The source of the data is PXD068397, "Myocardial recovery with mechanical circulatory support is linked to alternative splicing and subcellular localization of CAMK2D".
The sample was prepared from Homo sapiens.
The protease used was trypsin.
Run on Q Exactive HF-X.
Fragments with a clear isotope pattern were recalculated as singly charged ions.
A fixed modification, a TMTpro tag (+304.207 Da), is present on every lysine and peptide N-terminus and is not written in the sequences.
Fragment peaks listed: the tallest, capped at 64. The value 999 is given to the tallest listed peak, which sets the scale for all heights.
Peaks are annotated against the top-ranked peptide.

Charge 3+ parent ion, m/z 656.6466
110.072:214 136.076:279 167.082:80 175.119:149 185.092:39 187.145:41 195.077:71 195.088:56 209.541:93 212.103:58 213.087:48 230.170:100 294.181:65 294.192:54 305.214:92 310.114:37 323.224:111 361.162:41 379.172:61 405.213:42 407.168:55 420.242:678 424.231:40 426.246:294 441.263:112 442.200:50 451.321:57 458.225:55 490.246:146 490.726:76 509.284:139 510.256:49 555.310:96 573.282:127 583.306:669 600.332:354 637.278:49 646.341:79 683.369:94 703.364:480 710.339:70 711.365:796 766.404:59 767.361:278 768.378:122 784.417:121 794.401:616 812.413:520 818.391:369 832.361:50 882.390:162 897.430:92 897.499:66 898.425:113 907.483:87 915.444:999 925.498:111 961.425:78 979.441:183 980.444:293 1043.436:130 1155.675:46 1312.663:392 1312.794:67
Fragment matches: {"imm(H)": 110.072, "imm(Y)": 136.076, "y1+": 175.119, "int(PD-CO)": 185.092, "int(GH)": 195.088, "int(PD)": 213.087, "tag ion": 305.214, "int(DGH)": 310.114, "int(PDGH)": 407.168, "b1+": 420.242, "y4-CH4SO+": 426.246, "y4+": 490.246, "a2+": 555.310, "y5-CH4SO+": 573.282, "b2+": 583.306, "y5+": 637.278, "a3+": 683.369, "y6-CH4SO+": 710.339, "b3+": 711.365, "y7-CH4SO+": 767.361, "a4+": 784.417, "b4-H2O+": 794.401, "b4+": 812.413, "y8-CH4SO+": 882.390, "a5+": 897.499, "b5-H2O+": 907.483, "b5+": 925.498, "y9-CH4SO+": 979.441, "y9+": 1043.436}
Top candidate: DYQTLPDGHM[Oxidation]PAM[Oxidation]R
Chance of being right: 0.99
Mods: oxidation on M10 and oxidation on M13
Formula: C77[13C]7H131N21[15N]2O27S2
Error: -1.1 ppm
Matched intensity: 56%
Cleavages seen: 8 of 13
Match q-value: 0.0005
Source protein: Actin-binding LIM protein 1 (ABLIM1, O14639)
Organism: Homo sapiens
Neutral mass: 1966.918 Da